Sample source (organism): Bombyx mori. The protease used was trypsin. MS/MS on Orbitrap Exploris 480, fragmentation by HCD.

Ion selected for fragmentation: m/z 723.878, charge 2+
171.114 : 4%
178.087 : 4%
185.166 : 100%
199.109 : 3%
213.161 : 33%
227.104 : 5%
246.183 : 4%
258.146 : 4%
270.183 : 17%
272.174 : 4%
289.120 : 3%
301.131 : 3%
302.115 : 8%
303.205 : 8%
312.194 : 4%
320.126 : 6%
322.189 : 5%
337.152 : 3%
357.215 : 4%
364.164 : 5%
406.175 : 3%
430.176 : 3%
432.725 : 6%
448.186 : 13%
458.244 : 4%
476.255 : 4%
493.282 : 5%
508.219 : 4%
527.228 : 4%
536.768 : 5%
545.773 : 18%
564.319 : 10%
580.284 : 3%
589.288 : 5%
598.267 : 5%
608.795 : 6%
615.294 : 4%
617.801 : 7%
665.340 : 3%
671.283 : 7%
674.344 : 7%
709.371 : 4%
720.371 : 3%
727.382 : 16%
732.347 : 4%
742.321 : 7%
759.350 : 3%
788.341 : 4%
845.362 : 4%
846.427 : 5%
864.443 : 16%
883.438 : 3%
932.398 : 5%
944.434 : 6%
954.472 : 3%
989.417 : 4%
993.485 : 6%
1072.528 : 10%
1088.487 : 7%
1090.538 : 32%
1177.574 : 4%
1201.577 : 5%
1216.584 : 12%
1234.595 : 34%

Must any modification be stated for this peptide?
Yes, it has oxidation to kynurenine on W10.

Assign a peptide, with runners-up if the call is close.
VIGSPEHYAW(+3.99)GVK
Estimated confidence: highly likely

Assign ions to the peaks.
171.114 -> internal IG, 185.166 -> a2, 199.109 -> internal PE-CO, 213.161 -> b2, 227.104 -> internal PE, 246.183 -> y2, 258.146 -> internal IGS, 270.183 -> b3, 301.131 -> internal HY, 303.205 -> y3, 357.215 -> b4, 364.164 -> internal PEH, 430.176 -> internal EHY, 432.725 -> y7++, 476.255 -> y4-NH3, 493.282 -> y4, 527.228 -> internal PEHY, 536.768 -> y9-H2O++, 545.773 -> y9++, 564.319 -> y5, 580.284 -> y10-H2O++, 589.288 -> y10++, 598.267 -> internal PEHYA, 608.795 -> y11-H2O++, 617.801 -> y11++, 665.340 -> y12-H2O++, 674.344 -> y12++, 720.371 -> b7, 727.382 -> y6, 788.341 -> internal PEHYAW(+3.99), 864.443 -> y7, 883.438 -> b8, 954.472 -> b9, 993.485 -> y8, 1072.528 -> y9-H2O, 1090.538 -> y9, 1177.574 -> y10, 1201.577 -> b11, 1216.584 -> y11-H2O, 1234.595 -> y11

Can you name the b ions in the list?
b2, b3, b4, b7, b8, b9 and b11.